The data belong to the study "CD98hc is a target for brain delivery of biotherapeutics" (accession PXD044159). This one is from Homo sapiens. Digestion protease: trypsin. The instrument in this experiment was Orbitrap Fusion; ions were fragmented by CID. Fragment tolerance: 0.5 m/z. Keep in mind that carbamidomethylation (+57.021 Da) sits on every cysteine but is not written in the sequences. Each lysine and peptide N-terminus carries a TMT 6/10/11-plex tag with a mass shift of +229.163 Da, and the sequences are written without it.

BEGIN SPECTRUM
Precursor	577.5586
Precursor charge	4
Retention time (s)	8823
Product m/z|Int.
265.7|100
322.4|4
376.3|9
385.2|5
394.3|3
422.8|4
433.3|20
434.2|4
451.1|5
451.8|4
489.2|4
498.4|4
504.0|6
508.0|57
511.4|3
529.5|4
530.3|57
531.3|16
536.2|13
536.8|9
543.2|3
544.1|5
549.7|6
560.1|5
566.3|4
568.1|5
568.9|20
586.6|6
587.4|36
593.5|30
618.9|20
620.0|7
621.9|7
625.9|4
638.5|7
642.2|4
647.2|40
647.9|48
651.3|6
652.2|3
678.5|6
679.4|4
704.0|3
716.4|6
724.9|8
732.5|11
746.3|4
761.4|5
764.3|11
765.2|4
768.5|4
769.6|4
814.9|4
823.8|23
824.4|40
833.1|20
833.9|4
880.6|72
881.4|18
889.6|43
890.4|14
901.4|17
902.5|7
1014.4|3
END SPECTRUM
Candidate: DLEEAGGLGTEFSELPGK, 99%
Formula: C96[13C]8H165N21[15N]2O35 | Monoisotopic mass: 2306.2048 Da | Error: +0.2 ppm | Share of listed intensity explained: 59% | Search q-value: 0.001 | From protein: Nestin (NES, P48681) | Location: 1143-1160 | Stretches of unproven order: D1-E4, A5-G6, T10-E11, S13-E14
Peak labels: 265.7 = y3 2+, 376.3 = y1, 433.3 = y2, 434.2 = y2 isotope, 508.0 = b8 2+, 530.3 = y3, 531.3 = y3 isotope, 536.2 = b9 2+, 618.9 = y9 2+, 647.2 = y10 2+, 651.3 = b11 2+, 704.0 = y11 2+, 716.4 = b4, 724.9 = b12 2+, 732.5 = y12 2+, 823.8 = b14-H2O 2+, 833.1 = b14 2+, 880.6 = b15-H2O 2+, 889.6 = b15 2+, 901.4 = b7, 902.5 = b7 isotope, 1014.4 = b8